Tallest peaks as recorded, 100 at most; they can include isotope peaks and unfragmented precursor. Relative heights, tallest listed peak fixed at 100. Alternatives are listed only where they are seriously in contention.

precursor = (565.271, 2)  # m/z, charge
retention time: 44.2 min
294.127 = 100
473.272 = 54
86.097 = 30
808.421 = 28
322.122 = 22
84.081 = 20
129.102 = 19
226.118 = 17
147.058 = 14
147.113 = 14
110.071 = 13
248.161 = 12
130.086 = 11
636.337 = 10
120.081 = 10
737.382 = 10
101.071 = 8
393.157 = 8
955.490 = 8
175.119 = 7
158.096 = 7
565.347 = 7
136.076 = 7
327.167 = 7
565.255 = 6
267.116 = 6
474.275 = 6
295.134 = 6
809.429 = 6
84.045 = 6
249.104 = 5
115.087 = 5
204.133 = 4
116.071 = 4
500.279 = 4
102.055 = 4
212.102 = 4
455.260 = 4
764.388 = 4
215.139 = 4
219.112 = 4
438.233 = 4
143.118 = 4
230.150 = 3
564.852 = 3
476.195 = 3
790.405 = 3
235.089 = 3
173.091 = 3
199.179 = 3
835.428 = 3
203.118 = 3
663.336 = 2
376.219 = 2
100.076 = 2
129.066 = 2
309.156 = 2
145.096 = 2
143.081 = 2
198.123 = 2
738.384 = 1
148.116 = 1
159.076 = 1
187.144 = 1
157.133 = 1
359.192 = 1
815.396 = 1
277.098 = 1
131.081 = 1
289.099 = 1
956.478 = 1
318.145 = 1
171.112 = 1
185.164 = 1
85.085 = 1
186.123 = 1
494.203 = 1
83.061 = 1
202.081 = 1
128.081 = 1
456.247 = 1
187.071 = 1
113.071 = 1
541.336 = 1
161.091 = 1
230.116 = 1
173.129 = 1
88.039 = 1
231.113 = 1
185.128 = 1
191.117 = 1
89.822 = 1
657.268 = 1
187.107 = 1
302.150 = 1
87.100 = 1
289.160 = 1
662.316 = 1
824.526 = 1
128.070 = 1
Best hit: (carb)-MFATYPQTK (85%)
PTMs: carbamylation on the N-terminus
Chemical formula: C51H76N12O15S
Monoisotopic mass: 1128.5274 Da
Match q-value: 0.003
Measured neutral mass: 1128.527 Da
Peak labels:
| m/z | ion |
|---|---|
| 294.127 | a2 |
| 473.272 | y4 |
| 808.421 | y7 |
| 322.122 | b2 |
| 84.081 | imm(K-NH3) |
| 129.102 | y1-H2O |
| 226.118 | int(PQ) |
| 147.058 | a1 |
| 147.113 | y1 |
| 248.161 | y2 |
| 130.086 | y1-NH3 |
| 636.337 | y5 |
| 120.081 | imm(F) |
| 737.382 | y6 |
| 101.071 | imm(Q) |
| 393.157 | b3 |
| 955.490 | y8 |
| 136.076 | imm(Y) |
| 327.167 | int(PQT) |
| 474.275 | y4 M+1 |
| 809.429 | y7 M+1 |
| 84.045 | imm(Q-NH3) |
| 212.102 | int(QT-H2O) |
| 455.260 | y4-H2O |
| 219.112 | int(FA) |
| 230.150 | y2-H2O |
| 476.195 | b4-H2O |
| 790.405 | y7-H2O |
| 173.091 | int(AT) |
| 376.219 | y3 |
| 309.156 | int(PQT-H2O) |
| 145.096 | int(AT-CO) |
| 198.123 | int(PQ-CO) |
| 738.384 | y6 M+1 |
| 148.116 | y1 M+1 |
| 359.192 | y3-NH3 |
| 85.085 | imm(K-NH3) M+1 |
| 494.203 | b4 |
| 456.247 | y4-NH3 |
| 230.116 | int(QT) |
| 191.117 | int(FA-CO) |
| 657.268 | b5 |

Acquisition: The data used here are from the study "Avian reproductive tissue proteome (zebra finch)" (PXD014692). The sample comes from Taeniopygia guttata. Experimental condition: run type: fraction series; extract: RIPA buffer protein extract, SDS-PAGE in-gel tryptic digest. enzyme=trypsin. Setup: Q Exactive, HCD.